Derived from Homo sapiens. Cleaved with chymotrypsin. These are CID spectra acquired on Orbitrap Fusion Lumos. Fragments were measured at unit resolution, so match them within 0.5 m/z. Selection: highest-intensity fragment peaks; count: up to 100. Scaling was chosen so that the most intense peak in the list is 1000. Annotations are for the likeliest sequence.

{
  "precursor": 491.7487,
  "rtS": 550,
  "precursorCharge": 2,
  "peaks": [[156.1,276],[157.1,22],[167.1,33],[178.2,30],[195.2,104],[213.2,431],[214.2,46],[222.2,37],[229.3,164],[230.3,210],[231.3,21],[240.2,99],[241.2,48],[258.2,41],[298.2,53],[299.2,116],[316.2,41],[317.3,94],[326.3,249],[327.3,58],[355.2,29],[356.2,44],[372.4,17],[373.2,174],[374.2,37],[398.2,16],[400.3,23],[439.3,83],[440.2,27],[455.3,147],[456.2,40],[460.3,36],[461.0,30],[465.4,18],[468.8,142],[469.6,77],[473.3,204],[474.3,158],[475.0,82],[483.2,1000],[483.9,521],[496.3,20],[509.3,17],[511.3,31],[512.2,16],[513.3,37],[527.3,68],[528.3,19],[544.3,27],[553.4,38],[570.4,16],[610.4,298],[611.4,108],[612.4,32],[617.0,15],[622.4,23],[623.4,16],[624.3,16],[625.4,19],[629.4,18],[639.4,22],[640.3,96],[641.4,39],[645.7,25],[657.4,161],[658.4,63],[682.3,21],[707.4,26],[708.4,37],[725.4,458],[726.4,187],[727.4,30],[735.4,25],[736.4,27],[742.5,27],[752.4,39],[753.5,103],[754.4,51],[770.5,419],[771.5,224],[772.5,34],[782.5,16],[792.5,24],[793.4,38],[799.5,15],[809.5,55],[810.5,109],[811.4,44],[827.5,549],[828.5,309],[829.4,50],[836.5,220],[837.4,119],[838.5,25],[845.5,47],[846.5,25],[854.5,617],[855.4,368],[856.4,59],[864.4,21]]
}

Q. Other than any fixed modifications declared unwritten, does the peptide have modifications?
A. None to report.

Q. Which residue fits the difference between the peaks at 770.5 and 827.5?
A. They sit 57.0 apart, and that matches glycine (G) (residue mass 57.0).

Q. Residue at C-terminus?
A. It is histidine (H).

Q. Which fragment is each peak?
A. 854.5 -> y8 | 827.5 -> b8 | 725.4 -> y7 | 213.2 -> y2 | 770.5 -> b7 | 855.4 -> y8+i | 828.5 -> b8+i | 610.4 -> y6 | 156.1 -> y1 | 326.3 -> y3 | 771.5 -> b7+i | 836.5 -> y8-H2O | 230.3 -> a2 | 726.4 -> y7+i | 373.2 -> b3 | 657.4 -> b6 | 810.5 -> b8-NH3 | 611.4 -> y6+i | 195.2 -> y2-H2O | 753.5 -> b7-NH3 | 240.2 -> b2-H2O | 640.3 -> b6-NH3 | 439.3 -> y4 | 527.3 -> b5-NH3 | 658.4 -> b6+i | 809.5 -> b8-H2O | 754.4 -> b7-NH3+i | 356.2 -> b3-NH3 | 811.4 -> b8-NH3+i | 258.2 -> b2 | 752.4 -> b7-H2O | 641.4 -> b6-NH3+i | 553.4 -> y5 | 708.4 -> y7-NH3 | 374.2 -> b3+i | 355.2 -> b3-H2O | 440.2 -> y4+i | 742.5 -> a7 | 544.3 -> b5 | 707.4 -> y7-H2O | 639.4 -> b6-H2O | 528.3 -> b5-NH3+i

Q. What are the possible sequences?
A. KEDGNILGH
Match confidence: confident, 99%
Next best: -

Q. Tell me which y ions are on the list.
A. y1, y2, y3, y4, y5, y6, y7 and y8.

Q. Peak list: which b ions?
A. b2, b3, b5, b6, b7 and b8.

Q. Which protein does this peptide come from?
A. Green fluorescent protein (GFP, P42212, Aequorea victoria), residues 131 to 139.

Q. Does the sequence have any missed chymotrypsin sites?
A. 1, C-terminal to L7.